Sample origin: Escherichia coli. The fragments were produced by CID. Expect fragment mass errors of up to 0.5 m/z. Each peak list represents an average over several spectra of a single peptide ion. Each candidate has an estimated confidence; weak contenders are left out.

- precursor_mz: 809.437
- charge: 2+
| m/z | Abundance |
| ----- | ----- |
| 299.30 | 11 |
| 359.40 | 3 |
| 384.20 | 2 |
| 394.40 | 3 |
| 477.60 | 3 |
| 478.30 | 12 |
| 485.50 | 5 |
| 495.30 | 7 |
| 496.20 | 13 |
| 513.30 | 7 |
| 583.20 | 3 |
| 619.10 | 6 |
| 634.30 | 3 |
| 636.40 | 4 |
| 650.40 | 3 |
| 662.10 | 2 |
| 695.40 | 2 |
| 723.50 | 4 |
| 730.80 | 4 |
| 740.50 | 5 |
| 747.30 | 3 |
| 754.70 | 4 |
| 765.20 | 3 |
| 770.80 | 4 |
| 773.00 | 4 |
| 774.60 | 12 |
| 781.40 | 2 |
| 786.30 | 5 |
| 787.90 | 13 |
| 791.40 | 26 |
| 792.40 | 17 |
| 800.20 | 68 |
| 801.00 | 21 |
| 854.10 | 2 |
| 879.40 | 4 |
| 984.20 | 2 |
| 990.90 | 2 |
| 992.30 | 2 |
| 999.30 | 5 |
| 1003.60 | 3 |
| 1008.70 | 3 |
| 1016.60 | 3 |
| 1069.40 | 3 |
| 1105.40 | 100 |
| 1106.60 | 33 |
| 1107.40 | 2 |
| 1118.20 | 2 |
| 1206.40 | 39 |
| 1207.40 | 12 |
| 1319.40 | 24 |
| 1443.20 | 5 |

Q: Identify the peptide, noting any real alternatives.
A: QGIITPEMEFIAIR
Confidence in the match: 0.99

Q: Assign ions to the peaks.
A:
ion	m/z
y5	619.10
y7	879.40
y9	1105.40
y10	1206.40
y11	1319.40
b3	299.30
b5	513.30
b9	999.30
b5-H2O	495.30
b5-NH3	496.20
a4	384.20
precursor-H2O^2	800.20
y9 13C	1106.60
y10 13C	1207.40

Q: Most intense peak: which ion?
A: m/z 1105.40 is labelled y9, which refers to the last 9 residues (PEMEFIAIR), charge 1+.